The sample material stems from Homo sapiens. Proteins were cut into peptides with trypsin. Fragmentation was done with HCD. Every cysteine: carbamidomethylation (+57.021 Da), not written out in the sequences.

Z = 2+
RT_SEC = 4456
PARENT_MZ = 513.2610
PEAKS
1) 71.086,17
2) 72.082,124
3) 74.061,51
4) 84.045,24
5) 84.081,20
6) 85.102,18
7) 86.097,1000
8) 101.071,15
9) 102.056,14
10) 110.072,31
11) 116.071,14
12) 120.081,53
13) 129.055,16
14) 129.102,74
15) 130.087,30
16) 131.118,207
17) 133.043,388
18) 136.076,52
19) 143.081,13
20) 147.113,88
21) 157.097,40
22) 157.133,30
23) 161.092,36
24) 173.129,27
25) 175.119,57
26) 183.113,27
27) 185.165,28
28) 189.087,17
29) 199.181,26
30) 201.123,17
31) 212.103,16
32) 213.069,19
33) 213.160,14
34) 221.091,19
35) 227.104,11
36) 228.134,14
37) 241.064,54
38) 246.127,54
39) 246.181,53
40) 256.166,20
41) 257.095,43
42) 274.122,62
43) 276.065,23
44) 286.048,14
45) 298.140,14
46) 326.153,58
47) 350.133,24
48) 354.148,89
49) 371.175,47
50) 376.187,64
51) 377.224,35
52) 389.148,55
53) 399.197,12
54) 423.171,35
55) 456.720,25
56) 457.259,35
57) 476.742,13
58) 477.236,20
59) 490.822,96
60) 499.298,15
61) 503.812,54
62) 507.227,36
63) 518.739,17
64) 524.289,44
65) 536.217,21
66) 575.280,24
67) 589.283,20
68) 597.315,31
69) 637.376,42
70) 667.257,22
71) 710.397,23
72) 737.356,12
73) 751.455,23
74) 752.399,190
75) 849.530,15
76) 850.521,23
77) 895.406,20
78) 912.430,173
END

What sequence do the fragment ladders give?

The neutral mass of the precursor (m/z 513.2610, 2+) is 1024.507 Da.

y ladder as read from the C-terminus, with water plus a proton (19.018) as the base:
y1 147.113: +128.095 = K
y2 246.181: +99.068 = V
y3 377.224: +131.043 = M
y4 524.289: +147.065 = F
y5 637.376: +113.087 = L/I
y6 752.399: +115.023 = D
y7 912.430: +160.031 = C(+57.02)
Subtracting the last y ion from MH+: 113.08 = L/I

b series, read from the N-terminus, beginning at a proton (1.007):
b2 274.122: +273.115 = maybe C(+57.02) + L/I, or S + W; order not shown
b3 389.148: +115.026 = D

The peptide that matches is LCDLFMVK, with a calculated mass of 1024.509 Da. The mass differences alone cannot distinguish L from I.

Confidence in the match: firm, 99%
Peaks accounted for: 72.082 immonium V, 84.081 immonium K-17, 86.097 immonium L/I, 120.081 immonium F, 129.102 y1-18, 130.087 y1-17, 133.043 immonium C(cam), 147.113 y1, 246.127 a2, 246.181 y2, 274.122 b2, 276.065 int. CD, 376.187 int. DLF, 377.224 y3, 389.148 b3, 456.720 y7(2+), 507.227 int. DLFM, 524.289 y4, 536.217 int. CDLF, 637.376 y5, 752.399 y6, 895.406 y7-17, 912.430 y7